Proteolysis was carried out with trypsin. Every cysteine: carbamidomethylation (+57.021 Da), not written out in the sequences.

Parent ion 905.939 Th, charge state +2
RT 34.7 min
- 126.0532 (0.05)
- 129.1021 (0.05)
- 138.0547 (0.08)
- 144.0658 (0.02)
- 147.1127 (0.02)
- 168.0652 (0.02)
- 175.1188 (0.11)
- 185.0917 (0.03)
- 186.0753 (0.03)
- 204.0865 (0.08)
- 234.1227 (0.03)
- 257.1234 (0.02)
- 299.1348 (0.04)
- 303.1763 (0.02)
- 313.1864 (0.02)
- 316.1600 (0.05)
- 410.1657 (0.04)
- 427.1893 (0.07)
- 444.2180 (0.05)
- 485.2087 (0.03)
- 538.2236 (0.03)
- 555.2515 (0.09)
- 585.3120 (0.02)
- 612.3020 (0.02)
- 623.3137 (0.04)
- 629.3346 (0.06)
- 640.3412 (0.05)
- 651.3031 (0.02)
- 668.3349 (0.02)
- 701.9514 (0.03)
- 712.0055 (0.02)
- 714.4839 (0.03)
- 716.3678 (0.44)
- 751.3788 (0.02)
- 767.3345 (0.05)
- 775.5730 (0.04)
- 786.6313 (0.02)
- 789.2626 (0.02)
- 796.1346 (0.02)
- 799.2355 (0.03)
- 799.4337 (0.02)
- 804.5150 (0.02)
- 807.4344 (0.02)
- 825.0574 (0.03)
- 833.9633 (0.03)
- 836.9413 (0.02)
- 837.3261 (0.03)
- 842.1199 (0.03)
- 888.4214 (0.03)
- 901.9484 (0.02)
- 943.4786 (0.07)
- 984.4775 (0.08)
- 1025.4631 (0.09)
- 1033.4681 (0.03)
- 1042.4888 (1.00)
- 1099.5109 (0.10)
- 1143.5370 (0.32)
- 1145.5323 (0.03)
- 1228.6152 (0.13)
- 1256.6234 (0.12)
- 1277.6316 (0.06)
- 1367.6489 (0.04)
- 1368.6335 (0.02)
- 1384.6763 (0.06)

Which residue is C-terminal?
R, arginine.

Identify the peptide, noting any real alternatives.
PSGGQQLTPNDSPTQQR
Confidence: almost certain

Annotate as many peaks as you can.
175.1188 = y1, 303.1763 = y2, 629.3346 = y5, 716.3678 = y6, 1042.4888 = y9, 1143.5370 = y10, 1256.6234 = y11, 1384.6763 = y12, 185.0917 = b2, 299.1348 = b4, 427.1893 = b5, 555.2515 = b6, 668.3349 = b7, 1025.4631 = y9-NH3, 1367.6489 = y12-NH3, 410.1657 = b5-NH3, 538.2236 = b6-NH3, 651.3031 = b7-NH3, 751.3788 = b8-H2O, 640.3412 = a7, 257.1234 = QQ internal

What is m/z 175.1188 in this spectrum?
m/z 175.1188 is y1: the last residue (R), charge 1+.

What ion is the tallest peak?
m/z 1042.4888 = y9; the last 9 residues (PNDSPTQQR), charge 1+.

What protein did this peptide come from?
Putative rab5 (A0A3Q0KES8), residues 178 to 194.

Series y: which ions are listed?
y1, y2, y5, y6, y9, y10, y11 and y12.